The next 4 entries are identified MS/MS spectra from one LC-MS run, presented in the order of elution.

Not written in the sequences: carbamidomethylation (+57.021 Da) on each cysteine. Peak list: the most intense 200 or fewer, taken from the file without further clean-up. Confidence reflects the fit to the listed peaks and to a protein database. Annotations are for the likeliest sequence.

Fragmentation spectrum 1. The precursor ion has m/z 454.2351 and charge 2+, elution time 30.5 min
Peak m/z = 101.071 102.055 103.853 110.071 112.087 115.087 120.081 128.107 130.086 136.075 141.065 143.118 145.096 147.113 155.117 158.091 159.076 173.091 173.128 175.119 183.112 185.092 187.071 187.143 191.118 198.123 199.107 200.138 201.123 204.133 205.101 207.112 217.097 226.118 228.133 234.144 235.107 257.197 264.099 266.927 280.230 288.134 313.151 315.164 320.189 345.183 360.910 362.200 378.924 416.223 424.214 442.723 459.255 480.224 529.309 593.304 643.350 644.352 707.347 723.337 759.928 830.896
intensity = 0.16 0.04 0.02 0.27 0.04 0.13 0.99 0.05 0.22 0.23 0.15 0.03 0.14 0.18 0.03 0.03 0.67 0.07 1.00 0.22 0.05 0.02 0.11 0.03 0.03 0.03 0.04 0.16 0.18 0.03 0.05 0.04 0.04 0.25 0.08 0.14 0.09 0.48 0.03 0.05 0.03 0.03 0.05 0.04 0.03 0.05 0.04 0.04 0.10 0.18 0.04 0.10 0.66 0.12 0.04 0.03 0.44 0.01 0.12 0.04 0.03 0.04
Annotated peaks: 175.119 is y1 +R, 480.224 is y4 +ASM(ox), 593.304 is y5 +I, 707.347 is y6 +N, 201.123 is b2 +SI, 315.164 is b3 +N, 158.091 is y1-NH3, 416.223 is y4-CH4SO, 529.309 is y5-CH4SO, 643.350 is y6-CH4SO, 183.112 is b2-H2O, 173.128 is a2, 112.087 is Imm-R-NH3, 644.352 is y6-CH4SO iso1
Rank 1: SINIASM(ox)R (90%)
Modified residues: oxidation on M7 | Molecular formula: C36H66N12O13S | Theoretical neutral mass: 906.4593 Da | Observed mass: 906.456 Da | Residues whose order the peaks leave open: S1-I2, A5-M7

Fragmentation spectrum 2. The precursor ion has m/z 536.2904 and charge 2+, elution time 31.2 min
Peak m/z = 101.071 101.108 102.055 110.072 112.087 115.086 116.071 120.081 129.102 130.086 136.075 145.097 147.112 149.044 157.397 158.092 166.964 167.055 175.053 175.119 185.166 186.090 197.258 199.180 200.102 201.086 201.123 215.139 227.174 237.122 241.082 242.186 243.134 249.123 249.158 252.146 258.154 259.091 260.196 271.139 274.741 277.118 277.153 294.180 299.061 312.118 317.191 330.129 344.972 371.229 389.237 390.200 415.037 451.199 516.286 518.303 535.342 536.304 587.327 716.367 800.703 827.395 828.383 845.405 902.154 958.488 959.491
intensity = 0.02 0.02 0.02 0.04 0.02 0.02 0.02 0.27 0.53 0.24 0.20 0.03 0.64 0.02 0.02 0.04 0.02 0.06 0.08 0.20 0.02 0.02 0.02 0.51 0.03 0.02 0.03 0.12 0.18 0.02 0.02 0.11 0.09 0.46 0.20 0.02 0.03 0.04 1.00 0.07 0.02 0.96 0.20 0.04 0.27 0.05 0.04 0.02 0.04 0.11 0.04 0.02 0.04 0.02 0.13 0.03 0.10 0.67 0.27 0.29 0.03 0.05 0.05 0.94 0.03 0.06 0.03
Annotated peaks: 175.119 is y1 +R, 317.191 is y3 +AA, 516.286 is y5 +AQ, 587.327 is y6 +A, 716.367 is y7 +E, 845.405 is y8 +E, 958.488 is y9 +I, 227.174 is b2 +II, 158.092 is y1-NH3, 827.395 is y8-H2O, 828.383 is y8-NH3, 199.180 is a2, 271.139 is AAQ internal, 312.118 is EEA-H2O internal, 330.129 is EEA internal, 101.071 is Imm-Q, 102.055 is Imm-E, 112.087 is Imm-R-NH3, 959.491 is y9 iso1
Rank 1: IIEEAAQAAR (99%)
Modified residues: none | Molecular formula: C45H78N14O16 | Theoretical neutral mass: 1070.5720 Da | Observed mass: 1070.566 Da | Residues whose order the peaks leave open: A6-Q7

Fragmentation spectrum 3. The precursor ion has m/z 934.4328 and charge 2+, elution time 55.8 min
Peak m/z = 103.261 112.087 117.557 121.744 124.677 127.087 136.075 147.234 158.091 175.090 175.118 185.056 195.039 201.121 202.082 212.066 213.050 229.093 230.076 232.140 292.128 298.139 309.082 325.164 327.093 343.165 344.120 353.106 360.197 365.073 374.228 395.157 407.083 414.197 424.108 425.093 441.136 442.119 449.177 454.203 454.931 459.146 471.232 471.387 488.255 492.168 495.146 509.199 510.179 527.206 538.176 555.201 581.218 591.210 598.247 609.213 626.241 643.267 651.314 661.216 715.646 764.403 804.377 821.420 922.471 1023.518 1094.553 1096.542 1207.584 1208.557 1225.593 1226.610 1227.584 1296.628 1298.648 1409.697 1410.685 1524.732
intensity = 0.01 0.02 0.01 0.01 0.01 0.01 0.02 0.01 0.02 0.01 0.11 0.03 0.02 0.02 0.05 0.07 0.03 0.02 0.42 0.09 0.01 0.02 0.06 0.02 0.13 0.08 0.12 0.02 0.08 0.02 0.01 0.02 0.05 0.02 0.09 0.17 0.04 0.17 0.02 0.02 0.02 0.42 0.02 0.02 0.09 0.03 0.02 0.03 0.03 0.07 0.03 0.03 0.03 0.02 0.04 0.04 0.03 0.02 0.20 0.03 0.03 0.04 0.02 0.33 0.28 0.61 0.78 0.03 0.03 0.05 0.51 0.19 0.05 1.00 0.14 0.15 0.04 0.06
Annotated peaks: 175.118 is y1 +R, 232.140 is y2 +G, 360.197 is y3 +Q, 488.255 is y4 +Q, 651.314 is y5 +Y, 764.403 is y6 +L, 821.420 is y7 +G, 922.471 is y8 +T, 1023.518 is y9 +T, 1094.553 is y10 +A, 1225.593 is y11 +M, 1296.628 is y12 +A, 1524.732 is y14 +DI, 230.076 is b2 +DN, 344.120 is b3 +N, 459.146 is b4 +D, 643.267 is b6 +IA, 158.091 is y1-NH3, 471.232 is y4-NH3, 1207.584 is y11-H2O, 1208.557 is y11-NH3, 212.066 is b2-H2O, 213.050 is b2-NH3, 327.093 is b3-NH3, 441.136 is b4-H2O, 442.119 is b4-NH3, 555.201 is b5-NH3, 626.241 is b6-NH3, 202.082 is a2, 229.093 is NN internal, 292.128 is YQ internal, 414.197 is NDIA internal, 112.087 is Imm-R-NH3, 136.075 is Imm-Y
Rank 1: DNNDIAMATTGLYQQGR (99%)
Modified residues: none | Molecular formula: C76H122N24O29S | Theoretical neutral mass: 1866.8530 Da | Observed mass: 1866.851 Da | Residues whose order the peaks leave open: D1-N2

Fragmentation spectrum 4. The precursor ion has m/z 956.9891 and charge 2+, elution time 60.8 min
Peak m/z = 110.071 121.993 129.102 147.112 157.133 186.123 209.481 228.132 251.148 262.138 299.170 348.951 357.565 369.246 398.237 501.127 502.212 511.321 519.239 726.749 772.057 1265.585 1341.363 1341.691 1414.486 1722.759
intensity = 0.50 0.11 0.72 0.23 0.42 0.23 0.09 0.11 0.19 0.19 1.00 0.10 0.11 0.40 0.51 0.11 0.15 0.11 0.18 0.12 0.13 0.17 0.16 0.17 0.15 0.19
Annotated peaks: 147.112 is y1 +K, 262.138 is y2 +D, 519.239 is y4 +QE, 1265.585 is y11, 299.170 is b3 +AIN, 398.237 is b4 +V, 511.321 is b5 +L, 129.102 is y1-H2O, 502.212 is y4-NH3, 157.133 is a2, 228.132 is IN internal, 251.148 is LH internal, 110.071 is Imm-H
Rank 1: AINVLHNLTDFGVQEDK (90%)
Modified residues: none | Molecular formula: C84H133N23O28 | Theoretical neutral mass: 1911.9690 Da | Observed mass: 1911.964 Da | Residues whose order the peaks leave open: A1-N3, N7-V13, Q14-E15

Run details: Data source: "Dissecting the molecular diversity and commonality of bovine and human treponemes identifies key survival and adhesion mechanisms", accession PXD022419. Sample details: material: cell pellet. The proteins were cleaved with trypsin. Mass spectrometer used: Q Exactive.